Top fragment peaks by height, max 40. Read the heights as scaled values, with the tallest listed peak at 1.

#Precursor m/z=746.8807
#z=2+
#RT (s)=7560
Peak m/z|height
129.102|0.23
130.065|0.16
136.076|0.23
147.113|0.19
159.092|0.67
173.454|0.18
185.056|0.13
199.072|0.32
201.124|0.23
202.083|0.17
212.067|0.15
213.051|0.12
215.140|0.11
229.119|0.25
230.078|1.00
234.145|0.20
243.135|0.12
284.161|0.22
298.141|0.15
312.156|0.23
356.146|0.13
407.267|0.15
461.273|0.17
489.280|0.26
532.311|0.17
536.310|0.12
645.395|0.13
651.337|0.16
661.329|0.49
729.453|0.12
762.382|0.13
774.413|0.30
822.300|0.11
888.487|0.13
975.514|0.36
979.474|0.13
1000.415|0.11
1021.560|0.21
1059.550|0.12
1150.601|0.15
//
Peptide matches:
* DNIEGSLIDEFLK (prob. 0.99)
Mods: none
Elemental formula: C66H105N15O24
Mass error: +0.8 ppm
Intensity explained: 30%
Bond coverage: 7 of 12
From protein: TetR family transcriptional regulator (HMPREF0397_0081, D5RA46)
Residues: 104-116
Order not shown by the fragments: D1-N2, G5-I8, F11-L12
Peaks accounted for: b2 at 230.078, y1-H2O at 129.102, y9 at 1021.560, y1 at 147.113, a2 at 202.083, y5 at 651.337, b2-H2O at 212.067, y10 at 1150.601, y3 at 407.267, b2-NH3 at 213.051, y4 at 536.310
Apparently also in the isolation window: YPIFQGAMAWVSGGELAGAVSK, charge 3, m/z 747.05; its peaks: y2 at 234.145, y5 at 461.273, y6 at 532.311, y7 at 645.395, y10 at 888.487, y11 at 975.514, b9 at 979.474

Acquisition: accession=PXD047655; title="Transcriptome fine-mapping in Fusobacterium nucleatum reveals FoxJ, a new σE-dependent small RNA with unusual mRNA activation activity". Species of origin: Fusobacterium nucleatum subsp. nucleatum ATCC 23726. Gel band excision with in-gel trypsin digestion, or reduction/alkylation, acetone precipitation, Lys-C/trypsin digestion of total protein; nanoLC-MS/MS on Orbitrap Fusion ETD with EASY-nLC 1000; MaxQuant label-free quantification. Experimental condition: strain: ATCC 23726; material: cells; genome: NZ_CP028109.1. Peptides were produced with trypsin as the protease. The instrument in this experiment was Orbitrap Fusion; ions were fragmented by HCD.